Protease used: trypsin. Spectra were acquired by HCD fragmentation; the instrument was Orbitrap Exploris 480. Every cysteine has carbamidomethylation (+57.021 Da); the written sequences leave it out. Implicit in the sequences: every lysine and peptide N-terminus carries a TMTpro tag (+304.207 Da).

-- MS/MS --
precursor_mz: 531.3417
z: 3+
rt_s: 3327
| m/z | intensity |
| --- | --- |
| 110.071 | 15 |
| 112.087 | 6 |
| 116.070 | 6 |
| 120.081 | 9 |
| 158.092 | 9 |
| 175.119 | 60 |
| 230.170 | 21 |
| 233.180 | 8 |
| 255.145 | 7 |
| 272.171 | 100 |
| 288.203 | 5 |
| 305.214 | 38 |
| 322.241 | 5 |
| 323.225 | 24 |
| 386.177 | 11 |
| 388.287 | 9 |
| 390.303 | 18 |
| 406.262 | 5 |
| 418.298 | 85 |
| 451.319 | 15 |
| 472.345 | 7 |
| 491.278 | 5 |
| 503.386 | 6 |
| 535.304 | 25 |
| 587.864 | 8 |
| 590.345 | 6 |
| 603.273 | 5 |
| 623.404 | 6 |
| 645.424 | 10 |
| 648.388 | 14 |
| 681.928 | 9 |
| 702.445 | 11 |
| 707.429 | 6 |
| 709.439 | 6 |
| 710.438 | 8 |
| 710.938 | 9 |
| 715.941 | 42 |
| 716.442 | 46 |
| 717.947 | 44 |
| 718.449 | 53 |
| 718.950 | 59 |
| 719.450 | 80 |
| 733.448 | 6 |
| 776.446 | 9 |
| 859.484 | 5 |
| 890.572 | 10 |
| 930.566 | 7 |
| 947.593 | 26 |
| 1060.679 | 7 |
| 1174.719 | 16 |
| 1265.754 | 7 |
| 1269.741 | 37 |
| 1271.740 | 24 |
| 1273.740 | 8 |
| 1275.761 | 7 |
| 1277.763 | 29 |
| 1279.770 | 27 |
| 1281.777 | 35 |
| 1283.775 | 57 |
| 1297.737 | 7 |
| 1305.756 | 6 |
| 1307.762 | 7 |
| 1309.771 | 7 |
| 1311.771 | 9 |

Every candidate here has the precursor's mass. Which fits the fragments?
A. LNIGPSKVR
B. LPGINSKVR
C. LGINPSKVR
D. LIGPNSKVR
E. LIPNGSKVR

LNIGPSKVR, labeled A. Series b and y, matched ions: 9 for A, 4 for B, 6 for C, 4 for D and 4 for E.

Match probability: 0.99
Annotated peaks:
b1: 418.298
y1: 175.119
intact tag: 305.214
y6: 947.593
a1: 390.303
y8: 1174.719
b4: 702.445
y5: 890.572
b3: 645.424
y1-NH3: 158.092
y8(2+): 587.864
y6-NH3: 930.566
y7: 1060.679
immonium R-NH3: 112.087